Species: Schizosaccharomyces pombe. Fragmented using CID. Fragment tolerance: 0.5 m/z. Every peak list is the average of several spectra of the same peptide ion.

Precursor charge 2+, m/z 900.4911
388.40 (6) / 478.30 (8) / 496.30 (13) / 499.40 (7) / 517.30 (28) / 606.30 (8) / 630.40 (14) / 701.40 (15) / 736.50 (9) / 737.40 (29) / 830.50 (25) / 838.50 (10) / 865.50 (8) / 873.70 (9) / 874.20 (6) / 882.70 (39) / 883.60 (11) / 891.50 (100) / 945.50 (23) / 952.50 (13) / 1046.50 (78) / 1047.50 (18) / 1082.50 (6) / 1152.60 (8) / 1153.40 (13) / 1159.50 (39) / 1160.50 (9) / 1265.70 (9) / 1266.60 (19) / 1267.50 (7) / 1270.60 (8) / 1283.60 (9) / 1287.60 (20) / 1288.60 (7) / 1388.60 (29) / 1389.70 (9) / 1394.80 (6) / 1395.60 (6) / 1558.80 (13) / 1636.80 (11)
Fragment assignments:
* 388.40 = y3
* 517.30 = y4
* 630.40 = y5
* 701.40 = y6
* 830.50 = y7
* 945.50 = y8
* 1046.50 = y9
* 1159.50 = y10
* 1287.60 = y11
* 1388.60 = y12
* 1558.80 = y14
* 1283.60 = b12
* 499.40 = y4-H2O
* 1270.60 = y11-NH3
* 496.30 = b5-NH3
* 736.50 = b7-H2O
* 737.40 = b7-NH3
* 838.50 = b8-NH3
* 952.50 = b9-H2O
* 1082.50 = b10-NH3
* 1152.60 = b11-H2O
* 1265.70 = b12-H2O
* 1266.60 = b12-NH3
* 1394.80 = b13-H2O
* 1636.80 = b15-NH3
* 891.50 = parent-H2O 2+
* 1047.50 = y9 iso1
* 1160.50 = y10 iso1
* 1267.50 = b12-NH3 iso1
* 1288.60 = y11 iso1
* 1389.70 = y12 iso1
Candidate peptides: {"QLGLTQITDEAIEQLK": 0.99}
Formula: C78H134N20O28
Explained intensity: 85%
Backbone bonds with an ion: 11 of 15
Protein: Adenylosuccinate lyase (ade8, O60105)
Protein's organism: Schizosaccharomyces pombe